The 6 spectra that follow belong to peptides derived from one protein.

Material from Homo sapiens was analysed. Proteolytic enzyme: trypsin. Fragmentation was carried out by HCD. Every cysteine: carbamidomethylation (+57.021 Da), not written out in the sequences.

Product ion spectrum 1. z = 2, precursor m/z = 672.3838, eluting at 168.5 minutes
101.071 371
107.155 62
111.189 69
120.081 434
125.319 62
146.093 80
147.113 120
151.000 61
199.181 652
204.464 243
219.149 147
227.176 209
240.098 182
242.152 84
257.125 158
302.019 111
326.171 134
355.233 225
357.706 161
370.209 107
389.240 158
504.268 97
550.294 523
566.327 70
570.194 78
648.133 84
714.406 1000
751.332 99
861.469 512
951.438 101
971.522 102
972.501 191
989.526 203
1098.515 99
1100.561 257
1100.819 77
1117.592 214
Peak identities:
ion	m/z
y1 +K	147.113
y3 +LE	389.240
y4 +D	504.268
y6 +PL	714.406
y6++	357.706
y7 +F	861.469
y8 +Q	989.526
y9 +Q	1117.592
b2 +LL	227.176
b3 +Q	355.233
y8-H2O	971.522
y8-NH3	972.501
y9-NH3	1100.561
y9-H2O++	550.294
a2	199.181
internal LQ	242.152
internal QQ	257.125
internal PLD	326.171
internal LQQ	370.209
immonium Q	101.071
immonium F	120.081
ID: LLQQFPLDLEK (very strong, 99%)

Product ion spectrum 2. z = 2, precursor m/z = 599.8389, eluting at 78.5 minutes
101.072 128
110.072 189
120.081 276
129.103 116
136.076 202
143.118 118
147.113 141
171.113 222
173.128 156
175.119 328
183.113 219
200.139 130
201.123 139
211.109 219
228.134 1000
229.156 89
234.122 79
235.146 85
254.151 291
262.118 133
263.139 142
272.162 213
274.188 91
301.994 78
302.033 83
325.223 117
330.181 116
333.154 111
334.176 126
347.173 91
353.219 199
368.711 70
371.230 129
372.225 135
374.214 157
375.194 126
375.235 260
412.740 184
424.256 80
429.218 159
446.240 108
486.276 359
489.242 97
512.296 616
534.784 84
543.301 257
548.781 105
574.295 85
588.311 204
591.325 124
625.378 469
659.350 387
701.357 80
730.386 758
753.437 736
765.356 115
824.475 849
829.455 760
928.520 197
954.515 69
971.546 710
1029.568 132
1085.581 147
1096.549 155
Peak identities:
ion	m/z
y1 +R	175.119
y2 +V	274.188
y3 +T	375.235
y4 +H	512.296
y5 +I	625.378
y6 +Q	753.437
y7 +A	824.475
y7++	412.740
y8 +F	971.546
y8++	486.276
y9 +N	1085.581
y9++	543.301
b2 +LN	228.134
b4 +FA	446.240
b5 +Q	574.295
y6-NH3++	368.711
y8-NH3	954.515
y9-NH3++	534.784
b2-NH3	211.109
b4-NH3	429.218
a2	200.139
p-NH3++	591.325
internal TV-CO	173.128
internal TV-H2O	183.113
internal TV	201.123
internal NF-CO	234.122
internal NF	262.118
internal NFA	333.154
internal FAQ	347.173
immonium Q	101.072
immonium H	110.072
immonium F	120.081
ID: LNFAQIHTVR (very strong, 99%)

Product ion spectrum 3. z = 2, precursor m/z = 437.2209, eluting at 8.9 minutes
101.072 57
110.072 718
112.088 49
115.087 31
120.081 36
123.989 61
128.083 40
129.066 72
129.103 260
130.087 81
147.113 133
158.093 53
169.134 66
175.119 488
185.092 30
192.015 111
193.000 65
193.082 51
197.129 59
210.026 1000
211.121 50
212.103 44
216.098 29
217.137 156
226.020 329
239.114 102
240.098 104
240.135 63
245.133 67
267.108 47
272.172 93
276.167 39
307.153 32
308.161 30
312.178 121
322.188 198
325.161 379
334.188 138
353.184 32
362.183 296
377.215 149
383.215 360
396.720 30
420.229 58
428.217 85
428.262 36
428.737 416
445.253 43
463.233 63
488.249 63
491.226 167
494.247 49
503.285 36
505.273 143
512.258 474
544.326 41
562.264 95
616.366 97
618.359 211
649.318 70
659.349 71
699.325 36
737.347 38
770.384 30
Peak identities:
ion	m/z
y1 +R	175.119
y2 +H	312.178
y3 +A	383.215
y4 +E	512.258
y5 +H	649.318
y5++	325.161
b3 +[Gln->pyro-Glu]-QLH	362.183
b4 +E	491.226
b5 +A	562.264
b6 +H	699.325
y1-NH3	158.093
y4-H2O	494.247
a2	197.129
a3	334.188
a4	463.233
p-H2O++	428.217
internal HE-CO	239.114
internal HE	267.108
immonium Q	101.072
immonium H	110.072
immonium R-NH3	112.088
ID: [Gln->pyro-Glu]-QLHEAHR (very strong, 99%)

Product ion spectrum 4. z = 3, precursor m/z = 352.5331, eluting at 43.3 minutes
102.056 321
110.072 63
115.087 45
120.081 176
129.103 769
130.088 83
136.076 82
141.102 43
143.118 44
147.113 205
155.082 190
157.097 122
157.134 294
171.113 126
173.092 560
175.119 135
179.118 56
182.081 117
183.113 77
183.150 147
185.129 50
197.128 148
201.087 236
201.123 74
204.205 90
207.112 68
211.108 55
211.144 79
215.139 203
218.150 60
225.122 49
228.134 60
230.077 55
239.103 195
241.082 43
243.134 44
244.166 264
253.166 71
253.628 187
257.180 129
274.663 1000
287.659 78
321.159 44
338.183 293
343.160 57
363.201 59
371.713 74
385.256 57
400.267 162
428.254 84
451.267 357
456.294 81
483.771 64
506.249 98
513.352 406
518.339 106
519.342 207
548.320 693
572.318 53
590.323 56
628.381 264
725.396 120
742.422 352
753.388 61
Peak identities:
ion	m/z
y1 +K	147.113
y2 +P	244.166
y3 +R	400.267
y4 +I	513.352
y4++	257.180
y5 +D	628.381
y6 +N	742.422
y6++	371.713
y7++ +L	428.254
b2 +AE	201.087
y1-H2O	129.103
y1-NH3	130.088
y6-NH3	725.396
y6-NH3++	363.201
y8-H2O++	483.771
a2	173.092
internal LND	343.160
immonium E	102.056
ID: AELNDIRPK (very strong, 99%)

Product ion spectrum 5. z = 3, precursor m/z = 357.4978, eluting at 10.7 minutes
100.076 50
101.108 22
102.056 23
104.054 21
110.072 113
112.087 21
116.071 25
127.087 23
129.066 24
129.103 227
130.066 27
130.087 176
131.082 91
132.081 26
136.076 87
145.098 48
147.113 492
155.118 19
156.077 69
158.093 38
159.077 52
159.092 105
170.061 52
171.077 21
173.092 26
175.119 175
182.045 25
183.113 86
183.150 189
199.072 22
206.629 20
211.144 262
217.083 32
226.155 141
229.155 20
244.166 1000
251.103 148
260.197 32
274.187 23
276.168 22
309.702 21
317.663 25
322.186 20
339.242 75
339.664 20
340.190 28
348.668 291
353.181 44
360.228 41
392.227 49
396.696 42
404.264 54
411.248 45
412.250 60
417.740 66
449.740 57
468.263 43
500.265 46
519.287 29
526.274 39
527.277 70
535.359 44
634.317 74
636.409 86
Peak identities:
ion	m/z
y1 +K	147.113
y3 +TR	404.264
y4 +D	519.287
y5 +D	634.317
y5++	317.663
y6++ +A	353.181
y7++ +S	396.696
y1-H2O	129.103
y1-NH3	130.087
a2	251.103
immonium K	101.108
immonium R-NH3	112.087
immonium Y	136.076
ID: DYSADDTRK (very strong, 99%)

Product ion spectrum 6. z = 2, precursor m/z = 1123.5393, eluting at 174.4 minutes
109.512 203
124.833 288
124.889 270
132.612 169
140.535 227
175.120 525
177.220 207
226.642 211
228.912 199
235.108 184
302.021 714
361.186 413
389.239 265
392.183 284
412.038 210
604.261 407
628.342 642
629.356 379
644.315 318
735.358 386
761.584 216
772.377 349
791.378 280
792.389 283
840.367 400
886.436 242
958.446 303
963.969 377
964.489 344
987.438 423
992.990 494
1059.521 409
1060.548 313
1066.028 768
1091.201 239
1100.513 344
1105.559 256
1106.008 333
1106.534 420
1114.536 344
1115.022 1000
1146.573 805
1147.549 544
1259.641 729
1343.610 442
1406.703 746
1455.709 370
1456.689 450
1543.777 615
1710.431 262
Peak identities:
ion	m/z
y1 +R	175.120
y5	644.315
y6 +Q	772.377
y9 +TSV	1059.521
y10 +S	1146.573
y11 +L	1259.641
y12 +F	1406.703
y13 +H	1543.777
y17++	963.969
y19++ +FG	1066.028
b8	840.367
b9 +F	987.438
b10 +L	1100.513
b14-H2O	1456.689
a2	235.108
p-H2O++	1114.536
p-NH3++	1115.022
ID: DFGPASQHFLSTSVQGPWER (very strong, 99%)

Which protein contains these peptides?
Dystrophin (DMD, P11532).